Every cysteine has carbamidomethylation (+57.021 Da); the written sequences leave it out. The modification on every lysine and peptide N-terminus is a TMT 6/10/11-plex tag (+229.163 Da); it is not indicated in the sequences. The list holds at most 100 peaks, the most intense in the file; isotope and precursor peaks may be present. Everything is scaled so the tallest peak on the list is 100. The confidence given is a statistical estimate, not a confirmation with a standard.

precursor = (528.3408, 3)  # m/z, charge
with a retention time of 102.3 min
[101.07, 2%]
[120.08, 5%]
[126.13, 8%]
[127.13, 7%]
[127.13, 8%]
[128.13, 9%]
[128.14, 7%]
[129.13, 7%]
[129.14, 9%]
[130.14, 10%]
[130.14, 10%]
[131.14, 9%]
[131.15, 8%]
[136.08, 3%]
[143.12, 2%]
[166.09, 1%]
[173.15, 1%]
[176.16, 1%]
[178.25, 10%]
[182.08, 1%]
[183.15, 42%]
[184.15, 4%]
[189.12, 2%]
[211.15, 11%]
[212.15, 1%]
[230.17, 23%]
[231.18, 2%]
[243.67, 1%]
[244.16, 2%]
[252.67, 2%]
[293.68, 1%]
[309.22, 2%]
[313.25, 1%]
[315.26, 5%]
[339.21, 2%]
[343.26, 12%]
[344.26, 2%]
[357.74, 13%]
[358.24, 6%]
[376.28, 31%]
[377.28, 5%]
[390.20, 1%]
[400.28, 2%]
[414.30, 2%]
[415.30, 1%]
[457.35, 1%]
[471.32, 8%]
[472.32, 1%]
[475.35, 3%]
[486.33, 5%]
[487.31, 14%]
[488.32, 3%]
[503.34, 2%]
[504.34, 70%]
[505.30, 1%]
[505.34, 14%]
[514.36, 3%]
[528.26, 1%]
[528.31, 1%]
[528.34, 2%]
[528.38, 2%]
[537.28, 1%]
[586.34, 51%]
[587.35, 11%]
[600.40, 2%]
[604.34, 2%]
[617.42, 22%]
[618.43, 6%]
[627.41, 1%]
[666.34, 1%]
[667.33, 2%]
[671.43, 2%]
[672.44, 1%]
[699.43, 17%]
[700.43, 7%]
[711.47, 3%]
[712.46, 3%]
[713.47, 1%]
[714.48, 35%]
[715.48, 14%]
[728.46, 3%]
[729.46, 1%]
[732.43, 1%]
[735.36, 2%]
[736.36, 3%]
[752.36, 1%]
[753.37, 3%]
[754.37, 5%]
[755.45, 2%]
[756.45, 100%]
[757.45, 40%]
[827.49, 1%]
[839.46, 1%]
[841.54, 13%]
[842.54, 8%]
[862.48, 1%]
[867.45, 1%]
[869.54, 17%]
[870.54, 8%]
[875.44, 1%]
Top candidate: LQDLGIPIQK
Est. probability: 99%
Matched intensity: 89%
Backbone bonds with an ion: 9 of 9
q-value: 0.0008
Measured neutral mass: 1582.001 Da
Residues the ladder does not order: none
Fragment ions: 376.28: y1, 504.34: y2, 252.67: y2++, 617.42: y3, 309.22: y3++, 714.48: y4, 357.74: y4++, 343.26: b1, 471.32: b2, 586.34: b3, 699.43: b4, 756.45: b5, 869.54: b6, 486.33: y2-H2O, 487.31: y2-NH3, 244.16: y2-NH3++, 600.40: y3-NH3, 315.26: a1, 671.43: a4, 728.46: a5, 841.54: a6, 528.34: precursor+++, 183.15: internal-IP-CO, 211.15: internal-IP, 339.21: internal-PIQ, 101.07: Q immonium, 230.17: whole tag, 126.13: tag reporter, 127.13: tag reporter, 127.13: tag reporter, 128.13: tag reporter, 128.14: tag reporter, 129.13: tag reporter, 129.14: tag reporter, 130.14: tag reporter, 130.14: tag reporter, 131.14: tag reporter, 131.15: tag reporter, 184.15: internal-IP-CO iso1, 212.15: internal-IP iso1, 231.18: whole tag iso1, 344.26: b1 iso1, 358.24: y4++ iso1, 377.28: y1 iso1, 472.32: b2 iso1, 488.32: y2-NH3 iso1, 505.34: y2 iso1, 587.35: b3 iso1, 618.43: y3 iso1, 672.44: a4 iso1, 700.43: b4 iso1, 715.48: y4 iso1, 729.46: a5 iso1, 757.45: b5 iso1, 842.54: a6 iso1, 870.54: b6 iso1

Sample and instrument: The biological material was derived from Desulfitobacterium hafniense DCB-2. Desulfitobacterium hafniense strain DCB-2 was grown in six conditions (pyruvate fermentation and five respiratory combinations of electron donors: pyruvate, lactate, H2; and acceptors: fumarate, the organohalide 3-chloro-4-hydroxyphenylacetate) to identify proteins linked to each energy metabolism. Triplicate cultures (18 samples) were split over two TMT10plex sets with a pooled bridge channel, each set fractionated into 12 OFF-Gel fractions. Proteolysis: trypsin. Spectra were acquired by HCD fragmentation; the instrument was Orbitrap Fusion Lumos.